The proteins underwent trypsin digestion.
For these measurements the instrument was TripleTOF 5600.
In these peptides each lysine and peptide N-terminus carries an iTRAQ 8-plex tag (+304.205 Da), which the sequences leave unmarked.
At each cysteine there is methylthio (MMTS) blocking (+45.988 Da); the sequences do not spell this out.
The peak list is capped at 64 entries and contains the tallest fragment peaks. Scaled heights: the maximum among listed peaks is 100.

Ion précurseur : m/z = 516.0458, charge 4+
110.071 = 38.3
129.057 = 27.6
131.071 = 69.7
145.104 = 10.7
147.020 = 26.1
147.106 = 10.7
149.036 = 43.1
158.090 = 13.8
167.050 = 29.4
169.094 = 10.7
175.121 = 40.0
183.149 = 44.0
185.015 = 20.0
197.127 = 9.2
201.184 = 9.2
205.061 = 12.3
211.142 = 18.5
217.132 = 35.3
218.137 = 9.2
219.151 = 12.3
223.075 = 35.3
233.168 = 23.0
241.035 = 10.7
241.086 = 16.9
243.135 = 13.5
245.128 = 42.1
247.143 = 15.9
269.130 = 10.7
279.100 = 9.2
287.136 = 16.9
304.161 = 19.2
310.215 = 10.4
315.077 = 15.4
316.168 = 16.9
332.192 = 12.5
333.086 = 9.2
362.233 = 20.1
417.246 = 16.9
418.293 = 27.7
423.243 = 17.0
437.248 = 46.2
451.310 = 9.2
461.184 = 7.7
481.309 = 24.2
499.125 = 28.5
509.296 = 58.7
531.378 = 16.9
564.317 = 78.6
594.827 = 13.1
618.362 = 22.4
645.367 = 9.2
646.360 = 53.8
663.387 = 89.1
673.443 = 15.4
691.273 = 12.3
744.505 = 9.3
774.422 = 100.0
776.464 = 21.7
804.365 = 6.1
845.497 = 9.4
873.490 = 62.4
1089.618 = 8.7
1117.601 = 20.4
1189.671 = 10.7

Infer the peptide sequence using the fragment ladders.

Since the precursor at m/z 516.0458 has charge 4+, its neutral mass is 2060.154 Da.

In the y series, reading runs from the C-terminus and begins at water plus a proton (19.018):
y1 175.121: +156.103 = R
y2 304.161: +129.040 = E
y3 417.246: +113.085 = L/I
y4 564.317: +147.071 = F
y5 663.387: +99.070 = V
y6 776.464: +113.077 = L/I
From the last y ion to the intact peptide (MH+): 1284.70 = residues left unassigned

Starting from a proton (1.007), the b series reads from the N-terminus:
b1 362.233: +361.226 = G with the terminal +304.21
b2 509.296: +147.063 = F
b3 646.360: +137.064 = H
b4 774.422: +128.062 = Q
b5 873.490: +99.068 = V
b7 1117.601: +244.111 = a mass that would fit F + P, or L/I + M

b 1117.601 plus y 776.464 differs from the neutral mass plus two protons by 168.10 = a mass that would fit A + P

Partial sequence: GFHQV[gap 244.111][gap 168.10]LVFLER. L stands for leucine or isoleucine, which have the same mass.

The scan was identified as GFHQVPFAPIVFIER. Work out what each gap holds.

Gap 244.111 -> PF (244.121)
Gap 168.10 -> AP (168.090)
Peptide mass: 2060.151 Da (calculated).

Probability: 99%
Assignments: 110.071 [imm H] | 158.090 [y1-NH3] | 175.121 [y1] | 183.149 [int. PI-CO] | 197.127 [int. VP] | 211.142 [int. PI] | 217.132 [int. PF-CO] | 218.137 [int. PF-CO M+1] | 219.151 [int. VF-CO] | 243.135 [int. IE] | 245.128 [int. PF] | 247.143 [int. VF] | 287.136 [y2-NH3] | 304.161 [y2] | 310.215 [int. PIV] | 316.168 [int. PFA] | 332.192 [y5^2] | 362.233 [b1] | 417.246 [y3] | 437.248 [b5^2] | 481.309 [a2] | 509.296 [b2] | 564.317 [y4] | 594.827 [b8^2] | 618.362 [a3] | 645.367 [y5-H2O] | 646.360 [b3] | 663.387 [y5] | 774.422 [b4] | 776.464 [y6] | 845.497 [a5] | 873.490 [b5] | 1089.618 [a7] | 1117.601 [b7]